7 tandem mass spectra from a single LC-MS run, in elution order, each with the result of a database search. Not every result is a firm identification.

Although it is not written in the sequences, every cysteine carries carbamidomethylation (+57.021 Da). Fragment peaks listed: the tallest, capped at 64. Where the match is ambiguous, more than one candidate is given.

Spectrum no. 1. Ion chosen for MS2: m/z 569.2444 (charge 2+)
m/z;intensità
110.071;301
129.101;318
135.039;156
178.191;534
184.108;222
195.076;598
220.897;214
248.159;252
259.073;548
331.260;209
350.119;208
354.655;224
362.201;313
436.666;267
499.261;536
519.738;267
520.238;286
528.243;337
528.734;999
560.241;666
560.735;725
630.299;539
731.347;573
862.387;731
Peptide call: QM[Oxidation]MTMHNTK
Probability: 99%
Residues whose order the peaks leave open: Q1-M2, T8-K9
Peak assignments: [(110.071, "imm. H"), (129.101, "y1-H2O"), (248.159, "y2"), (259.073, "b2-NH3"), (362.201, "y3"), (436.666, "b7-H2O^2+"), (499.261, "y4"), (560.241, "parent-H2O^2+"), (560.735, "parent-NH3^2+"), (630.299, "y5"), (731.347, "y6"), (862.387, "y7")]

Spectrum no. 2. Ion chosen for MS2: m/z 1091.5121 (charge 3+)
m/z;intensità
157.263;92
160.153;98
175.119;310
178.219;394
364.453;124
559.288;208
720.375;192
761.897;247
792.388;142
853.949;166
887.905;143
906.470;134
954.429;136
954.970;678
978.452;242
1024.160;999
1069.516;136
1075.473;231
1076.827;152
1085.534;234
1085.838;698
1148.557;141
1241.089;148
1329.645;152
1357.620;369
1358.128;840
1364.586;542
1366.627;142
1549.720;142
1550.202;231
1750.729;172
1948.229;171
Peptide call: SDSIRPALNSPVERPSSDQEEGETSAQTER
Probability: 60%
Peak assignments: [(175.119, "y1"), (559.288, "b5"), (761.897, "b14^2+"), (792.388, "y7"), (853.949, "b16^2+"), (954.970, "b18^2+"), (978.452, "y9"), (1024.160, "y28^3+"), (1085.838, "parent-NH3^3+"), (1241.089, "b23^2+"), (1357.620, "y25^2+"), (1358.128, "y25^2+ 13C"), (1364.586, "y12"), (1549.720, "b29^2+"), (1750.729, "y16")]

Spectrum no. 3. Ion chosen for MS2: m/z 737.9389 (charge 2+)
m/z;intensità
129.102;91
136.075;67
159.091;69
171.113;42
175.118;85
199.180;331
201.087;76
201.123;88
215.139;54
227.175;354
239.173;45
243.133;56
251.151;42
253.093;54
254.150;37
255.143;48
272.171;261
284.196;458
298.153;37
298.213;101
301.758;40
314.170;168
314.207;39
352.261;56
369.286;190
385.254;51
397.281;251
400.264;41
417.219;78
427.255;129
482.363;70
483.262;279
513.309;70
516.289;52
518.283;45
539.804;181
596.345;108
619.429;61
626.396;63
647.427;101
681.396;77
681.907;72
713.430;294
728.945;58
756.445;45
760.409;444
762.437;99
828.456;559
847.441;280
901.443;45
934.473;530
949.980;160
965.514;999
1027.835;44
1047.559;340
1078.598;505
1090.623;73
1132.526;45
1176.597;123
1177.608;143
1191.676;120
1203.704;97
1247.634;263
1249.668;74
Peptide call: LGLLLHDSIQIPR
Probability: 99%
Residues whose order the peaks leave open: none
Peak assignments: [(171.113, "b2"), (175.118, "y1"), (201.123, "internal-SI"), (251.151, "internal-LH"), (253.093, "internal-HD"), (255.143, "y2-NH3"), (272.171, "y2"), (284.196, "b3"), (369.286, "a4"), (385.254, "y3"), (397.281, "b4"), (483.262, "y8^2+"), (513.309, "y4"), (539.804, "y9^2+"), (596.345, "y10^2+"), (619.429, "a6"), (626.396, "y5"), (647.427, "b6"), (681.396, "y12^2+"), (713.430, "y6"), (828.456, "y7"), (965.514, "y8"), (1078.598, "y9"), (1090.623, "b10"), (1191.676, "y10"), (1203.704, "b11")]
Likely co-fragmented peptide: LLAELSSPFVNQR/2 at m/z 737.41, with b2 227.175, b3 298.213, y3 417.219, b4 427.255, y4 516.289, y6 760.409, y7 847.441, y8 934.473, y9 1047.559, y10 1176.597, y11 1247.634

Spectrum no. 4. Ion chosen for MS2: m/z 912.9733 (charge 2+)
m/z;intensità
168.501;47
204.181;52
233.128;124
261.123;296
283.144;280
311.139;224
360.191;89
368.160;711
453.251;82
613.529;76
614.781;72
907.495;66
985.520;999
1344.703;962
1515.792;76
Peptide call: FYGLPYVPNTAWQLR
Probability: 90%
Residues whose order the peaks leave open: F1-Y2, P5-V7, P8-R15
Peak assignments: [(233.128, "internal-PY-CO"), (261.123, "internal-PY"), (283.144, "a2"), (311.139, "b2"), (360.191, "internal-PYV"), (368.160, "b3"), (985.520, "y8"), (1344.703, "y11")]

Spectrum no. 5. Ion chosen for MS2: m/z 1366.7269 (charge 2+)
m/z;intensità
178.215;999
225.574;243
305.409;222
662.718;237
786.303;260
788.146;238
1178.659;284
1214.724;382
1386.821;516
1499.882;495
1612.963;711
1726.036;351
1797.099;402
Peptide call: TCESDTLEALLLTASERPKPLLFK
Probability: 90%
Residues whose order the peaks leave open: T1-E8, T13-A14, S15-K24
Peak assignments: [(1214.724, "y10"), (1386.821, "y12"), (1499.882, "y13"), (1612.963, "y14"), (1726.036, "y15"), (1797.099, "y16")]

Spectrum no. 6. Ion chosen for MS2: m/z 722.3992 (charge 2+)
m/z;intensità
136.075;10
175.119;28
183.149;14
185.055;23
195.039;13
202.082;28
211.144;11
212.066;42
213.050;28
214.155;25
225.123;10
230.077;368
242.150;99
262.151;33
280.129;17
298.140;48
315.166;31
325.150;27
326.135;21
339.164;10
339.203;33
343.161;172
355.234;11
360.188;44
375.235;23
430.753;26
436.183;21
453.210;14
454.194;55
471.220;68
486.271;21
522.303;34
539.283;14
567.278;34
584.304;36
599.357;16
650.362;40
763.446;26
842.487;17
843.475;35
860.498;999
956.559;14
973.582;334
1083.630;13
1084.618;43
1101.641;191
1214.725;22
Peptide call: DNLQLPLQFLSR
Probability: 99%
Residues whose order the peaks leave open: D1-N2
Peak assignments: [(175.119, "y1"), (183.149, "internal-LP-CO"), (202.082, "a2"), (211.144, "internal-LP"), (212.066, "b2-H2O"), (213.050, "b2-NH3"), (214.155, "internal-LQ-CO"), (230.077, "b2"), (242.150, "internal-LQ"), (262.151, "y2"), (315.166, "a3"), (325.150, "b3-H2O"), (326.135, "b3-NH3"), (339.203, "internal-QLP"), (343.161, "b3"), (355.234, "internal-LQL"), (375.235, "y3"), (430.753, "y7^2+"), (453.210, "b4-H2O"), (454.194, "b4-NH3"), (471.220, "b4"), (486.271, "internal-PLQF"), (522.303, "y4"), (567.278, "b5-NH3"), (584.304, "b5"), (599.357, "y10-NH3^2+"), (650.362, "y5"), (763.446, "y6"), (842.487, "y7-H2O"), (843.475, "y7-NH3"), (860.498, "y7"), (956.559, "y8-NH3"), (973.582, "y8"), (1083.630, "y9-H2O"), (1084.618, "y9-NH3"), (1101.641, "y9"), (1214.725, "y10")]

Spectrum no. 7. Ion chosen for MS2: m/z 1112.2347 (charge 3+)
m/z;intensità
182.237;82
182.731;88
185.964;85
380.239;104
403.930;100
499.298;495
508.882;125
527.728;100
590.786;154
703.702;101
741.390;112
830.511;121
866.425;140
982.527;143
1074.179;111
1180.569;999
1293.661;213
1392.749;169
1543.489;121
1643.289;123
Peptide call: NREDLIAGIDEFLDEVIVLPPGEWDPNIR
Probability: 60%
Peak assignments: [(499.298, "y4"), (590.786, "y10^2+"), (741.390, "b6"), (982.527, "b9"), (1180.569, "y10"), (1293.661, "y11"), (1392.749, "y12")]

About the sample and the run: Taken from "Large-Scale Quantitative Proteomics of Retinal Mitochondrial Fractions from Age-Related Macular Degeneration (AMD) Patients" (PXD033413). Species sampled: Homo sapiens. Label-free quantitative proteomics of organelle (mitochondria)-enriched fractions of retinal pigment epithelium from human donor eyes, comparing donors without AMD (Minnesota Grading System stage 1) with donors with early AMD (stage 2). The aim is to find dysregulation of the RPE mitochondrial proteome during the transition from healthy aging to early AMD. The sample: material: retinal pigment epithelium, organelle-enriched fraction; clinical group: no AMD (Minnesota Grading System stage 1). Protease: trypsin. Recorded on Orbitrap Fusion Lumos.